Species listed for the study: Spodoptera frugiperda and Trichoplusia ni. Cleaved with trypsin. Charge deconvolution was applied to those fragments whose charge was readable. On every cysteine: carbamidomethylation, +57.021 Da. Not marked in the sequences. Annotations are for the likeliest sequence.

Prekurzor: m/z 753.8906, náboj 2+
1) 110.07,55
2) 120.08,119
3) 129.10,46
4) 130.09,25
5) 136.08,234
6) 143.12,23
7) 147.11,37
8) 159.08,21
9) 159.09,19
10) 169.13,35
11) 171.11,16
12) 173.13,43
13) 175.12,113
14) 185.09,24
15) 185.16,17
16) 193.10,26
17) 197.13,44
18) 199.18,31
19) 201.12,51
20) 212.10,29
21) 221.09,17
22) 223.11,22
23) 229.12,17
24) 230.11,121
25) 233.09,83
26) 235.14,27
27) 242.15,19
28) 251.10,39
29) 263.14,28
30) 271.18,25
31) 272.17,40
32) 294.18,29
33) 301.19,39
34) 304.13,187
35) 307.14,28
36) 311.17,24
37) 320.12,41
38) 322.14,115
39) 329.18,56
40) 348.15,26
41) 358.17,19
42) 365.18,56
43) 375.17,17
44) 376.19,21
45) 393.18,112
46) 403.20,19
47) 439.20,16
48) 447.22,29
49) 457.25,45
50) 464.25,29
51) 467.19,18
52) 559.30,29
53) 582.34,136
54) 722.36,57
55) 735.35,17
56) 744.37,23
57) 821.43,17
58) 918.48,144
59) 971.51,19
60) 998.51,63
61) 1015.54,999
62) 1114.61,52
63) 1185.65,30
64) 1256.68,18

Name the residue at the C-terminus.
R = arginine.

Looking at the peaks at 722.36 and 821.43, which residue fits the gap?
For a gap of 99.07, the match is valine (V), with residue mass 99.07.

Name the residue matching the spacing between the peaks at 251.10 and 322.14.
Observed 71.04, residue mass 71.04, matched to alanine (A).

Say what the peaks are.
[(175.12, "y(1)"), (272.17, "y(2)"), (559.30, "y(4)"), (722.36, "y(5)"), (821.43, "y(6)"), (918.48, "y(7)"), (1015.54, "y(8)"), (1114.61, "y(9)"), (1185.65, "y(10)"), (1256.68, "y(11)"), (251.10, "b(2)"), (322.14, "b(3)"), (393.18, "b(4)"), (998.51, "y(8)-NH3"), (233.09, "b(2)-H2O"), (304.13, "b(3)-H2O"), (375.17, "b(4)-H2O"), (223.11, "a(2)"), (365.18, "a(4)"), (143.12, "int AV-CO"), (159.08, "int SA"), (169.13, "int VP-CO"), (171.11, "int AV"), (197.13, "int VP"), (212.10, "int SAA-H2O"), (230.11, "int SAA"), (235.14, "int VY-CO"), (242.15, "int AAV"), (263.14, "int VY"), (294.18, "int VPP"), (329.18, "int SAAV"), (457.25, "int PPVY"), (744.37, "int PPVYTW"), (136.08, "imm(Y)"), (159.09, "imm(W)")]

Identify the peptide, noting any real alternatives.
YSAAVPPVYTWPR
ID confidence: 0.99

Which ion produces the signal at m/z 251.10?
The identity of the m/z 251.10 peak is b(2): the first 2 residues (YS), charge 1+.